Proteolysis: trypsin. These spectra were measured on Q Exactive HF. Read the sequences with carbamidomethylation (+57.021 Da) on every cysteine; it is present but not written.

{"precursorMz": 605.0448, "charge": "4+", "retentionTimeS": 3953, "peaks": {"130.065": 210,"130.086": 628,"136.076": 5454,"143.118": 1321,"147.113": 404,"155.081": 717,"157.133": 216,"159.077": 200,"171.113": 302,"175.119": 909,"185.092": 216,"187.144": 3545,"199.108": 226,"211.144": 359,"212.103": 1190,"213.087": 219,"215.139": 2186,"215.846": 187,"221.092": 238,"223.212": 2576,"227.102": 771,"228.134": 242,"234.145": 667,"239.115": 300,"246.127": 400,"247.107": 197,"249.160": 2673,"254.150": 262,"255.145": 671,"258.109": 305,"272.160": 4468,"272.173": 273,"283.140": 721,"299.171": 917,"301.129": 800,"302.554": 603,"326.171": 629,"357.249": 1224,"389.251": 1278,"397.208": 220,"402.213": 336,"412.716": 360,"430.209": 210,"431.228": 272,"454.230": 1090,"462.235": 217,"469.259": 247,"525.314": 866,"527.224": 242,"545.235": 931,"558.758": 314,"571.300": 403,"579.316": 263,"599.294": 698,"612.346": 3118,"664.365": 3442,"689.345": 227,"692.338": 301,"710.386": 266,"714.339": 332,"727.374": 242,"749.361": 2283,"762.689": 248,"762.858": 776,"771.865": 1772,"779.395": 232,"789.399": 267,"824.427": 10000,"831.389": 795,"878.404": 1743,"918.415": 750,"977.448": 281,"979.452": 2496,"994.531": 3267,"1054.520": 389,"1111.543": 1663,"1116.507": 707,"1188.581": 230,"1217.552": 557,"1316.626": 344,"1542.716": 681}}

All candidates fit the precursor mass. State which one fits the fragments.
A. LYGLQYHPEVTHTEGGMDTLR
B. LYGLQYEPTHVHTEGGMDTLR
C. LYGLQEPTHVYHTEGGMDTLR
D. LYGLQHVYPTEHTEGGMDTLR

Answer A: LYGLQYHPEVTHTEGGMDTLR.

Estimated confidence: firm, 99%
Annotated peaks:
mz,ion
136.08,immonium Y
249.16,a2
979.45,y9
749.36,y7
771.87,y14^2+
878.40,y8
389.25,y3
299.17,int(GLQ)
175.12,y1
831.39,y15-H2O^2+
762.86,y14-H2O^2+
1116.51,y10
1542.72,y14
326.17,int(PEV)
1217.55,y11
1316.63,y12
714.34,y19^3+
558.76,y10^2+
692.34,y6
977.45,y17-NH3^2+
527.22,int(YHPE)
462.24,int(YGLQ)